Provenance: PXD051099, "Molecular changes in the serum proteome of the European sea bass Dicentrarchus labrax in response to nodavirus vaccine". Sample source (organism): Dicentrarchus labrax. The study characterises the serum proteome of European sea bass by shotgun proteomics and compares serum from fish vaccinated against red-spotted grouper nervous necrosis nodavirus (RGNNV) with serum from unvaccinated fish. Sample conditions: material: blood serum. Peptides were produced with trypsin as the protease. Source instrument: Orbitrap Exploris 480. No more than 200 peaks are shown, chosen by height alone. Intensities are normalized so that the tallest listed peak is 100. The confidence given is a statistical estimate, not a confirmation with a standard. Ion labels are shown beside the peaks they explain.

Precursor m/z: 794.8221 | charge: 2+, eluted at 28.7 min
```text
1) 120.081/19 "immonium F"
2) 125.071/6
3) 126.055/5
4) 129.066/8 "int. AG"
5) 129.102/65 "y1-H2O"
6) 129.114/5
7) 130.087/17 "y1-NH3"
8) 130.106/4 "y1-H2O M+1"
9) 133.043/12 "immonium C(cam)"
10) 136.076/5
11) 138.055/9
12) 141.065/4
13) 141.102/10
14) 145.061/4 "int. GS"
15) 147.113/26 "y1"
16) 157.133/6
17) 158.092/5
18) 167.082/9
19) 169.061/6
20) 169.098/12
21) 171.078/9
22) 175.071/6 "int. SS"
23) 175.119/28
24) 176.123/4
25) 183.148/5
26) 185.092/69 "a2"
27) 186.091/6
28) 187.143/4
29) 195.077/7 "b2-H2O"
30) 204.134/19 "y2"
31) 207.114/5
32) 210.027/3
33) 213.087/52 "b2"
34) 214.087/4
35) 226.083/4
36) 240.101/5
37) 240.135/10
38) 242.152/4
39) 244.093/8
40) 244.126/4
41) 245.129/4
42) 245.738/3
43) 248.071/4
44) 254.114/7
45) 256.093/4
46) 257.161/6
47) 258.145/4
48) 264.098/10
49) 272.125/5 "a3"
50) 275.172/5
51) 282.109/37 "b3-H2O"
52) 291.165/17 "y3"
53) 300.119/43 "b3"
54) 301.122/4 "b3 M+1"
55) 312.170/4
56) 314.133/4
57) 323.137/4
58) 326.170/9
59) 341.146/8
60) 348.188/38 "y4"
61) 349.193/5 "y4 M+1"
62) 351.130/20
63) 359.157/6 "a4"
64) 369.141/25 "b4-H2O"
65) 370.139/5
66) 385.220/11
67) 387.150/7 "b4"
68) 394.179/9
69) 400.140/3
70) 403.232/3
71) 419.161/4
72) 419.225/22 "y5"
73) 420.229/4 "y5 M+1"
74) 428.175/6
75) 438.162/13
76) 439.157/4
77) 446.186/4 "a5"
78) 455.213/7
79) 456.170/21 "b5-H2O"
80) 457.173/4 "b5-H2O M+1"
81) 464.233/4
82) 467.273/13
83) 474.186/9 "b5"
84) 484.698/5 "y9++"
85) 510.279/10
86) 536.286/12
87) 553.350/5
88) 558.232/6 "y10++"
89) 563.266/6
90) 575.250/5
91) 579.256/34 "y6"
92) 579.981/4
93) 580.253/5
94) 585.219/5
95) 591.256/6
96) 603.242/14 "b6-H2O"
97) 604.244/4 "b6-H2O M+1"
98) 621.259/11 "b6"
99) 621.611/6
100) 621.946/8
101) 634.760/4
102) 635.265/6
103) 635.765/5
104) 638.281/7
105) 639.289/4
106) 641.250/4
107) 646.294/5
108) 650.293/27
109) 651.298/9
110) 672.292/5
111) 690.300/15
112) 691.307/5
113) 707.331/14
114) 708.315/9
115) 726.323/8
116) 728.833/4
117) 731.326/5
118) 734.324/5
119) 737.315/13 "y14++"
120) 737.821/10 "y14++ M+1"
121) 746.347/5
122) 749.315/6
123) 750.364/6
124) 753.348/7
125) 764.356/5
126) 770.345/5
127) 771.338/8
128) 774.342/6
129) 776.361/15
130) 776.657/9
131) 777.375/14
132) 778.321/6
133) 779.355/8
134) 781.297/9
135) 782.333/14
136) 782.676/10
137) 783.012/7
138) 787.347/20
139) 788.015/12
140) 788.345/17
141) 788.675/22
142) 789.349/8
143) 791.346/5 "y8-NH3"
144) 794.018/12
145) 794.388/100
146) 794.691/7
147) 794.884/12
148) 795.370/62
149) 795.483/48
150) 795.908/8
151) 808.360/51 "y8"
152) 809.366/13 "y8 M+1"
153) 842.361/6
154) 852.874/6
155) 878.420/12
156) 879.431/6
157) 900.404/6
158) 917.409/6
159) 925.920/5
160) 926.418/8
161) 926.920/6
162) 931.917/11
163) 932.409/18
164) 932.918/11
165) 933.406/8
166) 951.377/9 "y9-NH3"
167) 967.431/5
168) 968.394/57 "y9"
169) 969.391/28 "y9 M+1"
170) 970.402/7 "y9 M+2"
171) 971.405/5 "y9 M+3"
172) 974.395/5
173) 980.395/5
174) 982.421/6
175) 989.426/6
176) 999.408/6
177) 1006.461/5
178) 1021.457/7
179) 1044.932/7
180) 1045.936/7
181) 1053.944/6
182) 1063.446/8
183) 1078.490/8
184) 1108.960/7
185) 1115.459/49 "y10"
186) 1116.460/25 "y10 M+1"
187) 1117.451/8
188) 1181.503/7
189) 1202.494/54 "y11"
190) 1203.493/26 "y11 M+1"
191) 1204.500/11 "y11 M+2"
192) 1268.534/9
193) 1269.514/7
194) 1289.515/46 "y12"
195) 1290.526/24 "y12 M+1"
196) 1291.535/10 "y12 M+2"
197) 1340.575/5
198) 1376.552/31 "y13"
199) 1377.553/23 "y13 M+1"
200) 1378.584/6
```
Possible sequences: {"DPSSSFC(+57.02)TQC(+57.02)AGSGK": "secure"}
Modified residues: carbamidomethylation on C7 and carbamidomethylation on C10
Molecular formula: C62H97N19O26S2
Precursor error: +0.2 ppm
Explained intensity: 47%
Neutral mass: 1587.630 Da